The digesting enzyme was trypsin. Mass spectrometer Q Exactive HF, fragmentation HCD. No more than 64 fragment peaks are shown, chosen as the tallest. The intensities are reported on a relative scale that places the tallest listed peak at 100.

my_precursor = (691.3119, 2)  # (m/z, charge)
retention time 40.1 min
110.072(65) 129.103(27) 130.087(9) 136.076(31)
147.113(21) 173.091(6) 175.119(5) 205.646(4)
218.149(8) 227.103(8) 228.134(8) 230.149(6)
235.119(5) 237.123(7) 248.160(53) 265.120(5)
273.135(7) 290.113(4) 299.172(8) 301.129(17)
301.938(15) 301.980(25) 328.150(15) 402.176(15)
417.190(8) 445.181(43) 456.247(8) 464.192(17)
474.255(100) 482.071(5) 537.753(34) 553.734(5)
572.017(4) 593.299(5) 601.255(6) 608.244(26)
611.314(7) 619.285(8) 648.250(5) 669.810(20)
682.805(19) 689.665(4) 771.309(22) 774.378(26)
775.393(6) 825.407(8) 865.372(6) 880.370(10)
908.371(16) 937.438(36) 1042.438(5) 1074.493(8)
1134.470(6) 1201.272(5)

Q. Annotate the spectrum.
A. y(1) 147.113, y(2) 248.160, y(4) 474.255, y(5) 611.314, y(6) 774.378, y(7) 937.438, y(8) 1074.493, y(8)(2+) 537.753, y(9)(2+) 619.285, b(3) 445.181, b(4) 608.244, b(5) 771.309, b(6) 908.371, b(8) 1134.470, y(1)-H2O 129.103, y(1)-NH3 130.087, y(2)-H2O 230.149, y(4)-H2O 456.247, y(5)-H2O 593.299, b(2)-H2O 290.113, a(3) 417.190, a(6) 880.370, precursor-NH3(2+) 682.805, int(PE) 227.103, int(HP) 235.119, int(YH-CO) 273.135, int(YH) 301.129, int(PET) 328.150, int(YHY) 464.192, int(HYYH) 601.255, immonium H 110.072, immonium Y 136.076

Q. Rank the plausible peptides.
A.
- [Carbamyl]-TYHYYHPETK: 0.90

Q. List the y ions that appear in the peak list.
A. y1, y2, y4, y5, y6, y7, y8 and y9.

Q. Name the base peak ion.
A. The m/z 474.255 peak is y(4), meaning the last 4 residues (PETK), charge 1+.